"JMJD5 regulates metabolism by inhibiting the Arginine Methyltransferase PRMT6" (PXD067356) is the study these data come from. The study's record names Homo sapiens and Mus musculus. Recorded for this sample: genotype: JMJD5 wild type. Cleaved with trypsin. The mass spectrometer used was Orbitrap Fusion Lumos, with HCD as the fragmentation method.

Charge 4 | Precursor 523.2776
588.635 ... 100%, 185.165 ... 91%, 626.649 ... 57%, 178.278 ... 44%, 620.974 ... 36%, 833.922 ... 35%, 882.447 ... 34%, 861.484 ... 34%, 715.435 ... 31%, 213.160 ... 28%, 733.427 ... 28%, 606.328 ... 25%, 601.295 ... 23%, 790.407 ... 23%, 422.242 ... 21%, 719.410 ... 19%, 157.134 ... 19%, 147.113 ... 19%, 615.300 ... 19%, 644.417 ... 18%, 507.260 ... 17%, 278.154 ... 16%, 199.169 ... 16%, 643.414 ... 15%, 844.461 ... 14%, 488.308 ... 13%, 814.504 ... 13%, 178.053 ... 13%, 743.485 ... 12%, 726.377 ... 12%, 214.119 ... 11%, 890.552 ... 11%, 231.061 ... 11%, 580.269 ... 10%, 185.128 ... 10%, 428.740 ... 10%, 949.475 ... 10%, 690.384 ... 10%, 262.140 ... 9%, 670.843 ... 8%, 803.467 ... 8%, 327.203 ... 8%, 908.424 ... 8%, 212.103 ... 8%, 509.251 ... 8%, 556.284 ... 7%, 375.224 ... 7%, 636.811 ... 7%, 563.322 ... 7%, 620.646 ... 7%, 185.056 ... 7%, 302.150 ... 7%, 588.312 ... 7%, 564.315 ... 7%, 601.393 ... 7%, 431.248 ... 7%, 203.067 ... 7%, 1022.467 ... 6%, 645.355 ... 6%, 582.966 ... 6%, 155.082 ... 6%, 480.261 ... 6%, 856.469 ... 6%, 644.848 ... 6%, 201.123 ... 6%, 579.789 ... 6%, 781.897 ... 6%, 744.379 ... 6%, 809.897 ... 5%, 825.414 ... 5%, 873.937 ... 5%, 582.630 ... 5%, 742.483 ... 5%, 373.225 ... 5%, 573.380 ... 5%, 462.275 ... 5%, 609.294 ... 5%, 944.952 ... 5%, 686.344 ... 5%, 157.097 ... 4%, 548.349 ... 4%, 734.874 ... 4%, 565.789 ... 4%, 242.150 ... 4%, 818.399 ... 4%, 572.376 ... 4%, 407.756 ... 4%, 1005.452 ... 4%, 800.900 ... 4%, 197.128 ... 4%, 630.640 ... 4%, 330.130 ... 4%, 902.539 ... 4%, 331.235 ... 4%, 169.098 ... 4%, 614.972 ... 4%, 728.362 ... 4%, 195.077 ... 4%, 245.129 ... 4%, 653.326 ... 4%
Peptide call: LVNPSQYRFEHLVTQMK
Posterior probability: 99%
PTMs: none | Elemental formula: C94H148N26O26S | Monoisotopic mass: 2089.0779 Da | Precursor mass error: +1.6 ppm | Bonds covered: 12 of 16 | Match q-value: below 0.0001 | Stretches of unproven order: L1-V2, R8-E10, T14-Q15
Peaks accounted for:
| m/z | ion |
|---|---|
| 147.113 | y1 |
| 185.165 | a2 |
| 201.123 | int(VT) |
| 212.103 | int(NP) |
| 213.160 | b2 |
| 214.119 | int(VN) |
| 245.129 | y4-H2O++ |
| 278.154 | y2 |
| 327.203 | b3 |
| 428.740 | y7++ |
| 507.260 | y4 |
| 556.284 | y13+++ |
| 588.312 | y5-H2O |
| 588.635 | y14+++ |
| 606.328 | y5 |
| 626.649 | y15+++ |
| 644.848 | y10++ |
| 645.355 | y10++ isotope |
| 686.344 | b11++ |
| 719.410 | y6 |
| 726.377 | y11++ |
| 781.897 | y12-NH3++ |
| 790.407 | y12++ |
| 825.414 | y13-NH3++ |
| 833.922 | y13++ |
| 856.469 | y7 |
| 873.937 | y14-NH3++ |
| 882.447 | y14++ |
Likely also present: DDVNILLDK, 2+, precursor 522.78. Ions: b2 231.061, y2 262.140, b3 330.130, y3 375.224, y4 488.308, y5 601.393, y6 715.435, y7 814.504